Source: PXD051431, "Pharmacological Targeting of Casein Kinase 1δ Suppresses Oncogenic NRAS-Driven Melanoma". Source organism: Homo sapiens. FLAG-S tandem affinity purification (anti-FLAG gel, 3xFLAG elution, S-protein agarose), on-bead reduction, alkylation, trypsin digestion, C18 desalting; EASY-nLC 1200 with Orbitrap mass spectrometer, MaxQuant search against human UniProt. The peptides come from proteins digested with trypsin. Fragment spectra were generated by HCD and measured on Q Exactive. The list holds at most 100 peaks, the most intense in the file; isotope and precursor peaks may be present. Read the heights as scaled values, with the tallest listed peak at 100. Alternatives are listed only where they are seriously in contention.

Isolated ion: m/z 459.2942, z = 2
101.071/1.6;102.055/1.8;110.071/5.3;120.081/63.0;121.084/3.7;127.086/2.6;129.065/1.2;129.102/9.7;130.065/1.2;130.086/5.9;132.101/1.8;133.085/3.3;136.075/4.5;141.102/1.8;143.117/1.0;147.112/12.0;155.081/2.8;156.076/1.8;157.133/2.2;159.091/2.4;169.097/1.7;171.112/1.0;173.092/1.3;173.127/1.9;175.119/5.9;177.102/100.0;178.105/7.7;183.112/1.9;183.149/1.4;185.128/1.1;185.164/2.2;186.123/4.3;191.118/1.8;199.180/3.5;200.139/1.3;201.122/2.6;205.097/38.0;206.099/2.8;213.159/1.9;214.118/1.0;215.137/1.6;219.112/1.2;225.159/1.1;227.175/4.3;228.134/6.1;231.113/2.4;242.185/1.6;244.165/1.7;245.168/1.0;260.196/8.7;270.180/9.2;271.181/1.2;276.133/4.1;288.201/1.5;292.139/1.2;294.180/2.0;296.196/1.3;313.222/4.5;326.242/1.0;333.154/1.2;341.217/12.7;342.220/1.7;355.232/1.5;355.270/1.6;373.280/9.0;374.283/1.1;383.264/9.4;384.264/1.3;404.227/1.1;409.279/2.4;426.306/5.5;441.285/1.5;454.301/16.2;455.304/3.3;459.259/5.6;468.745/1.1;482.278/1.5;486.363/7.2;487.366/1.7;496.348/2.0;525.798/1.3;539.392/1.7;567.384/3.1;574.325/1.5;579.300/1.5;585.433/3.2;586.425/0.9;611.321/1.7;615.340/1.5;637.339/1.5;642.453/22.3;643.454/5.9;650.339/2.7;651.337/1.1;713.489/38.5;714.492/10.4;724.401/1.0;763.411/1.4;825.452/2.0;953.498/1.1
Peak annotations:
- 177.102: a2
- 120.081: imm(F)
- 713.489: y7
- 205.097: b2
- 642.453: y6
- 341.217: internal AGVI
- 147.112: y1
- 714.492: y7 M+1
- 129.102: y1-H2O
- 383.264: internal GVIL
- 270.180: internal GVI
- 373.280: y3
- 260.196: y2
- 178.105: a2 M+1
- 486.363: y4
- 228.134: internal AGV
- 130.086: y1-NH3
- 643.454: y6 M+1
- 227.175: internal IL
- 276.133: b3
- 121.084: imm(F) M+1
- 199.180: internal IL-CO
- 585.433: y5
- 206.099: b2 M+1
- 185.164: internal VI-CO
- 213.159: internal VI
- 191.118: internal FA-CO
- 342.220: internal AGVI M+1
- 487.366: y4 M+1
- 242.185: y2-H2O
- 101.071: internal AG-CO
- 355.270: y3-H2O
- 384.264: internal GVIL M+1
- 333.154: b4
- 271.181: internal GVI M+1
- 129.065: internal AG
- 219.112: internal FA
- 374.283: y3 M+1
- 326.242: internal VIL
Top hit: GFAGVILIK
Assignment confidence: 99%
PTMs: none; Calculated mass: 916.5746 Da; Explained intensity: 75%; Bonds covered: 7 of 8; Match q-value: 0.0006; Protein match: F-actin-capping protein subunit beta (CAPZB, P47756); Organism: Homo sapiens